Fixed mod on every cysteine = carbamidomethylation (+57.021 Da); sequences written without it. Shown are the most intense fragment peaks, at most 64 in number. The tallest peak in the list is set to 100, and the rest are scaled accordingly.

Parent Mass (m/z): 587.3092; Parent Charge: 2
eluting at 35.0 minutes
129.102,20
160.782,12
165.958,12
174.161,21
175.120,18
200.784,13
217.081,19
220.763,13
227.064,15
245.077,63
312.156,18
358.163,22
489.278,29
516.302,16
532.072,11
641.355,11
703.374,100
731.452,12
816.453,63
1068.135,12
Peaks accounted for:
175.120	y1+ +R
489.278	y4+ +INS
703.374	y6+ +DV
816.453	y7+ +I
245.077	b2+ +ED
358.163	b3+ +I
227.064	b2-H2O+
217.081	a2+
Peptide: EDIIDVINSR
ID confidence: very high
PTMs: none; Bond coverage: 5 of 9; Precursor neutral mass: 1172.604 Da; Residues the ladder does not order: E1-D2, D5-V6, I7-S9

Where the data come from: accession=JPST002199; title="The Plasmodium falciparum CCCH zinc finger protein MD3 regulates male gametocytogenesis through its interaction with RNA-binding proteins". Sample details: organism: Plasmodium falciparum. Enzyme: trypsin. The technique used to fragment the peptides was HCD.